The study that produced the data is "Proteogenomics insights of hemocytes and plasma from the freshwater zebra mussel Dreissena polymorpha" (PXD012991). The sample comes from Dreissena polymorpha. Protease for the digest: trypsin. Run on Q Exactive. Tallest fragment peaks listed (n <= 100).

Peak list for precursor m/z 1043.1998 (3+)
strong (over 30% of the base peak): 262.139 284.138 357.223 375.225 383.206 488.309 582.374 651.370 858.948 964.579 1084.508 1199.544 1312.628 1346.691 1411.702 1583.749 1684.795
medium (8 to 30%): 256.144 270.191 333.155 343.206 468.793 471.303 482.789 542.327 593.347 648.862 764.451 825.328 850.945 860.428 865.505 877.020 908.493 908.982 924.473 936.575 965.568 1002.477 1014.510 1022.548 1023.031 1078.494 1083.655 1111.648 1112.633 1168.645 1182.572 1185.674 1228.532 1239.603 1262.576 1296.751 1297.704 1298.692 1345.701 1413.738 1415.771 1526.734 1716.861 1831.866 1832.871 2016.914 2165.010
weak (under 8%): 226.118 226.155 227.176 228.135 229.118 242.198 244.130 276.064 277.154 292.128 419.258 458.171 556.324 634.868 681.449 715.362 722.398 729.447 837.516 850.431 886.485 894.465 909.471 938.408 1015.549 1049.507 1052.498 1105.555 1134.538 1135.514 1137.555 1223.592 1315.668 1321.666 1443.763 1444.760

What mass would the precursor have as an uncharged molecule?
3126.578 Da; that is (m/z − 1.00728) times 3.

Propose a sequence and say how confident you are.
RISPKPWVFGQFTGDVLDC[+57.0215]C[+57.0215]LYLLDK
Confidence: 99%
Other candidates: none close

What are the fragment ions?
226.155 = internal-PK; 227.176 = internal-LL; 229.118 = internal-LD; 242.198 = a_2; 244.130 = y_2-H2O; 256.144 = internal-PW-CO; 262.139 = y_2; 270.191 = b_2; 276.064 = internal-DC[+57.0215]; 277.154 = internal-LY; 284.138 = internal-PW; 333.155 = internal-FGQ; 357.223 = b_3; 375.225 = y_3; 383.206 = internal-PWV; 482.789 = b_8^2+; 488.309 = y_4; 556.324 = b_9^2+; 582.374 = b_5; 648.862 = b_11^2+; 651.370 = y_5; 722.398 = b_12^2+; 764.451 = y_6; 850.431 = b_15-NH3^2+; 858.948 = b_15^2+; 865.505 = b_7; 908.493 = b_16^2+; 924.473 = y_7; 936.575 = a_8; 964.579 = b_8; 1022.548 = b_18^2+; 1084.508 = y_8; 1111.648 = b_9; 1168.645 = b_10; 1182.572 = b_20^2+; 1199.544 = y_9; 1312.628 = y_10; 1411.702 = y_11; 1443.763 = b_12; 1444.760 = b_12 M+1; 1526.734 = y_12; 1583.749 = y_13; 1684.795 = y_14; 1716.861 = b_15; 1831.866 = y_15; 1832.871 = y_15 M+1; 2016.914 = y_17

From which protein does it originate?
Transglutaminase-like domain-containing protein (DPMN_092278, A0A9D4L232), residues 256 to 281; the same sequence is also encoded elsewhere (other genes: 2).

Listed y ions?
y2, y3, y4, y5, y6, y7, y8, y9, y10, y11, y12, y13, y14, y15 and y17.

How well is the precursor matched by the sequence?
A theoretical m/z of 1043.1963 puts the error at +3.4 ppm.

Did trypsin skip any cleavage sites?
No cut occurred after R1, so the count is 1.